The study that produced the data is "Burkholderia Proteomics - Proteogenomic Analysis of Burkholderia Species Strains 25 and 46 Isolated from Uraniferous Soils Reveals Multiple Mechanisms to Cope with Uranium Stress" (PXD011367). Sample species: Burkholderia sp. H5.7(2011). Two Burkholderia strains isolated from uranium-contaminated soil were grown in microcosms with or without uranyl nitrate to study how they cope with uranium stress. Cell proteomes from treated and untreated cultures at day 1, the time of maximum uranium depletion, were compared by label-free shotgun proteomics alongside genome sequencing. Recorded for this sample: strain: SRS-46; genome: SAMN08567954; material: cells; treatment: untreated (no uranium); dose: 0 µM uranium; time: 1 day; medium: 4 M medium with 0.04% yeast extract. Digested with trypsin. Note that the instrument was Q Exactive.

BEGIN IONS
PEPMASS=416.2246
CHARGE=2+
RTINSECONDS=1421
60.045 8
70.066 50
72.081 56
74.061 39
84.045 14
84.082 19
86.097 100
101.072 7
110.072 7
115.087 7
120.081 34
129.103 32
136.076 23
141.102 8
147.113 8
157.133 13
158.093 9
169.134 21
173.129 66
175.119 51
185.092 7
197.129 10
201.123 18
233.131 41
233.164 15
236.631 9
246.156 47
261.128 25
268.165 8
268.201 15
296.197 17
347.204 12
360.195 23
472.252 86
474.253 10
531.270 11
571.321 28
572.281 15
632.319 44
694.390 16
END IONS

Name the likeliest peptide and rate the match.
M[Oxidation]LVPEAR - 95%

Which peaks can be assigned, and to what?
| m/z | ion |
|---|---|
| 70.07 | immonium P |
| 72.08 | immonium V |
| 84.05 | immonium E-H2O |
| 86.10 | immonium L/I |
| 158.09 | y1-NH3 |
| 175.12 | y1 |
| 197.13 | b2-CH4SO |
| 233.13 | a2 |
| 236.63 | y4^2+ |
| 246.16 | y2 |
| 261.13 | b2 |
| 296.20 | b3-CH4SO |
| 360.20 | b3 |
| 472.25 | y4 |
| 571.32 | y5 |

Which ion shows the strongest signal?
m/z 86.097 = immonium L/I; the immonium ion of leucine or isoleucine.

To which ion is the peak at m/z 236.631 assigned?
Ion y4^2+ is the peak at m/z 236.631: the last 4 residues (PEAR), charge 2+.